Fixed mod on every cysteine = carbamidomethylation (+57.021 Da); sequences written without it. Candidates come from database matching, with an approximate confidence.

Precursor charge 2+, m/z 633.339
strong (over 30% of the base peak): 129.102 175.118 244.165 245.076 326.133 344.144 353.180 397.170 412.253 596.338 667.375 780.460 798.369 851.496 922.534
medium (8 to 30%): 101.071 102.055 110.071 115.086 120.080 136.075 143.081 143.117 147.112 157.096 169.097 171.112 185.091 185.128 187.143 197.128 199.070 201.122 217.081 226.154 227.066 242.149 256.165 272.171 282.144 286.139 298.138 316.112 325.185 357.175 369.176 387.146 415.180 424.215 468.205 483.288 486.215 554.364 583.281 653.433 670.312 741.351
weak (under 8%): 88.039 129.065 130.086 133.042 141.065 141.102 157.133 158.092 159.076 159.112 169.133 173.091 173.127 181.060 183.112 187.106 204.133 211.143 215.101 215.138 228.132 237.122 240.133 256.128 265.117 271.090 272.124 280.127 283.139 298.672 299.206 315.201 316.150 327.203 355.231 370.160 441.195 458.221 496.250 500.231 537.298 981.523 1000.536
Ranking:
1. EDVAALAP[+15.9949]APAPK 90%
PTMs: oxidation on P8
Molecular formula: C56H92N14O19
Protein's organism: Phaeodactylum tricornutum
Neutral mass: 1264.663 Da
Order not fixed by the main ion series: E1-D2
Annotation: y4 (412.253), y6 (596.338), b2 (245.076), y7 (667.375), y2 (244.165), y8 (780.460), y9 (851.496), b3-H2O (326.133), y1-H2O (129.102), y10 (922.534), b4-H2O (397.170), internal AP[+15.9949]AP (353.180), b3 (344.144), b2-H2O (227.066), a1 (102.055), internal VA (171.112), y1 (147.112), b5-H2O (468.205), internal AP[+15.9949] (185.091), internal VA-CO (143.117), internal VAA (242.149), internal AAL (256.165), a2 (217.081), internal DVAA (357.175), b4 (415.180), internal AP (169.097), y2-H2O (226.154), internal AL (185.128), internal AA (143.081), internal DVA (286.139), b5 (486.215), internal P[+15.9949]AP (282.144), internal AP[+15.9949]-CO (157.096), internal AA-CO (115.086), y5 (483.288), internal AL-CO (157.133), a5 (458.221), y1-NH3 (130.086), internal APA (240.133), internal DV (215.101), internal DV-CO (187.106), y6++ (298.672), internal AP-CO (141.102), internal VAAL (355.231), a3 (316.150), y3 (315.201), immonium D (88.039), internal AALA (327.203), internal AP[+15.9949]A (256.128)

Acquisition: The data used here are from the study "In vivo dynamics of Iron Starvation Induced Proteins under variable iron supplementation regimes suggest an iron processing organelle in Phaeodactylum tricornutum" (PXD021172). Species of origin: Phaeodactylum tricornutum. Cells grown in Mf medium, then 3 days iron-deficient ± 1 µM Ga(III)-DFCH; sonication with digitonin, acetone precipitation, trypsin digestion, ZipTip desalting; nanoLC C18 50 cm, 2 h gradient, Q Exactive Plus, HCD Top20 DDA. Experimental condition: material: cells. The protein sample was treated with trypsin for digestion. Spectra were acquired on Q Exactive Plus.